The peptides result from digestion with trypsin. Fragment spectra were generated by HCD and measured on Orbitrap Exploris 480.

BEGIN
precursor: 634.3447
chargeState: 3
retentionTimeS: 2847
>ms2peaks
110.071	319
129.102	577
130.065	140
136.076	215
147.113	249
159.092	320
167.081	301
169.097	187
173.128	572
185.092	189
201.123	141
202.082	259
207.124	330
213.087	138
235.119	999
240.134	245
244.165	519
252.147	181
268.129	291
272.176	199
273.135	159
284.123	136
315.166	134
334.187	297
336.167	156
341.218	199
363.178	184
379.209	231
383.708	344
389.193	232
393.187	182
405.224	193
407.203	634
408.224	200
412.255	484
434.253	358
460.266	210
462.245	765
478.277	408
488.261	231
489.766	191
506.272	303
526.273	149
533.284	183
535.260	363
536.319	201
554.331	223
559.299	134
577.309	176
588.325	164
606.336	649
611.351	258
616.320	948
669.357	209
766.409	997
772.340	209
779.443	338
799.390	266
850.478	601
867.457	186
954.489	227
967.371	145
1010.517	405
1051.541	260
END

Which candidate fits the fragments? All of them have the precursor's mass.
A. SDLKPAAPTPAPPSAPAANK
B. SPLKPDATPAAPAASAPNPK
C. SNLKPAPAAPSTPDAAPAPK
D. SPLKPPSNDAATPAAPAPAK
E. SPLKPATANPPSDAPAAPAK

C, peptide SNLKPAPAAPSTPDAAPAPK.

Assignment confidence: secure, 99%
Matched peaks:
766.41 → y8
850.48 → b9
129.10 → y1-H2O
244.17 → y2
412.26 → y4
383.71 → y8²⁺
779.44 → b8
1051.54 → y11
202.08 → b2
611.35 → b6
147.11 → y1
240.13 → internal APA
954.49 → y10
554.33 → y6
669.36 → y7
408.22 → internal PAPAA
867.46 → y9
526.27 → y11²⁺
284.12 → internal PDA
315.17 → b3
559.30 → b12-H2O²⁺